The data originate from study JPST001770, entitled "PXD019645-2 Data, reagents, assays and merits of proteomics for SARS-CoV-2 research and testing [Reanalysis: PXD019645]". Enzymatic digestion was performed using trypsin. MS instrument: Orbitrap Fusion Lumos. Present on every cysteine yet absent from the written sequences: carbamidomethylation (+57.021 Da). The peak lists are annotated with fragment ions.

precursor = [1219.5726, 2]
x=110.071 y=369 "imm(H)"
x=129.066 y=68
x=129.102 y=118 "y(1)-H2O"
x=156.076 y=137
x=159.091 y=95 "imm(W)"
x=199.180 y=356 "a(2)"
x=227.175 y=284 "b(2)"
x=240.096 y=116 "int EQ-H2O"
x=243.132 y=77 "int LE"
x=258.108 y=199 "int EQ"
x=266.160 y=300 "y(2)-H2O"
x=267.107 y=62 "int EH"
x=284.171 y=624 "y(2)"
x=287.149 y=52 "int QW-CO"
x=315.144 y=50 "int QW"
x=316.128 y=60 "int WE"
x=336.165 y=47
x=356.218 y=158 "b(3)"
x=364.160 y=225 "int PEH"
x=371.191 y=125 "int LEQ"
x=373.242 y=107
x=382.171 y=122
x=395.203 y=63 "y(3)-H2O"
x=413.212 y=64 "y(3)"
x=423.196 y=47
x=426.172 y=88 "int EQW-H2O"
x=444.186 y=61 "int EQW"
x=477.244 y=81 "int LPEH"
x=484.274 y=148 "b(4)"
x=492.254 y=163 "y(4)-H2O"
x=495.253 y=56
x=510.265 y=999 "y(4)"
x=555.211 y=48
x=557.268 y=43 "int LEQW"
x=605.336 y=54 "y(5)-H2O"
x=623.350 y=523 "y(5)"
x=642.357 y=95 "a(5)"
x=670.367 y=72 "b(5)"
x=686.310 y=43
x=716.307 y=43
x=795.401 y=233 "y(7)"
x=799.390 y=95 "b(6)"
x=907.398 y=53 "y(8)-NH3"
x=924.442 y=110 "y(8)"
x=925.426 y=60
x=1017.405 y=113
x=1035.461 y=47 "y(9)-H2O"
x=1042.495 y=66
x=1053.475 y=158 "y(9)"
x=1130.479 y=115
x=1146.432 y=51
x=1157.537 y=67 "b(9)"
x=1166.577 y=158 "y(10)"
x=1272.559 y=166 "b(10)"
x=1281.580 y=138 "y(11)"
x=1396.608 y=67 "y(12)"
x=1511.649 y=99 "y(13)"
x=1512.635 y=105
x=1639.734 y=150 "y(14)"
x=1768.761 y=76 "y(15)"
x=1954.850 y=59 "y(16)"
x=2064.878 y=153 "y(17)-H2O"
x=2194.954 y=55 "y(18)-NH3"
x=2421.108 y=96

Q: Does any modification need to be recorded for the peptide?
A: The answer is no.

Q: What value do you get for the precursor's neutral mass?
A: Take the m/z, subtract 1.00728, multiply what remains by 2, and you get 2437.131 Da.

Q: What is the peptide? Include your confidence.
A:
- LLEQWEKDDDIEEGDLPEHK (confidence 99%)

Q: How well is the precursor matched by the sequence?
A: Compared with the calculated m/z (1219.5715), the error amounts to +0.9 ppm.

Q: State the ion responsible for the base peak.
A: Peak m/z 510.265 -> y(4): the last 4 residues (PEHK), charge 1+.

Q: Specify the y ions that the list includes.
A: y2, y3, y4, y5, y7, y8, y9, y10, y11, y12, y13, y14, y15 and y16.